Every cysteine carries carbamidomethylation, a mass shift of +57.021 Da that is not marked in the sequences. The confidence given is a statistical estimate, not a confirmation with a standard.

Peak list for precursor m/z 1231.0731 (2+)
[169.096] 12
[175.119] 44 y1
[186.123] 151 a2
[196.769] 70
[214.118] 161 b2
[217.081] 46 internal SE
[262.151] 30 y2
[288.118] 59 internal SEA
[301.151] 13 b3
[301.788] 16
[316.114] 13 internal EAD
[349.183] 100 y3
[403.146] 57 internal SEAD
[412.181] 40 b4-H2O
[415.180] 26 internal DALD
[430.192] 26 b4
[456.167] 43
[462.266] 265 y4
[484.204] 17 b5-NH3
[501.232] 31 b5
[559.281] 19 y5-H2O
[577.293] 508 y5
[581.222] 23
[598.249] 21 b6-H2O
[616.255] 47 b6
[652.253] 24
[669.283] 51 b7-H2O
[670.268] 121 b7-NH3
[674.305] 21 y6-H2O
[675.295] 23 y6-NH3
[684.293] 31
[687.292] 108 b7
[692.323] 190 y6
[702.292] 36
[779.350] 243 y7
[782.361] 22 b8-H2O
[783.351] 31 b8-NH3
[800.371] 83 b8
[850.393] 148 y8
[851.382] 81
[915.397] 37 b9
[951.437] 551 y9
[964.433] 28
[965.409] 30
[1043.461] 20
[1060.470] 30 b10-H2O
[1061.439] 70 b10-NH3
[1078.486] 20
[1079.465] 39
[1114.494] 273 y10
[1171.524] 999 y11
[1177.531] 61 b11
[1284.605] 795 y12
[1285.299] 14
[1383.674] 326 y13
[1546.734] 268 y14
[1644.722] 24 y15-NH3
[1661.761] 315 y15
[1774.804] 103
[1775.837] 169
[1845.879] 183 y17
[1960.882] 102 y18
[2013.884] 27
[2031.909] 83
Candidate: NVSEADALDYVLGYTASN[Deamidated]DISSR (99%)
Precursor mass error: +1.0 ppm
Explained intensity: 89%
Organism: Sordaria macrospora
Neutral mass: 2460.132 Da

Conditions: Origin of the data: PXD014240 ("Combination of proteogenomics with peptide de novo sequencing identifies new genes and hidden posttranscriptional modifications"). Material from Sordaria macrospora was analysed. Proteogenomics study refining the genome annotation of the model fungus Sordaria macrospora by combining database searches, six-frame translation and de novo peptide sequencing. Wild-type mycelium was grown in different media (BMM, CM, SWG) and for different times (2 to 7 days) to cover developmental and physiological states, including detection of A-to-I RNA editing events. Sample details: strain: R19027 (wild type); genotype: wild type; genome: PRJNA391581; material: mycelium; time: 7 days; medium: BMM liquid medium; method: trypsin digestion, pH 8. Proteins were cut into peptides with trypsin.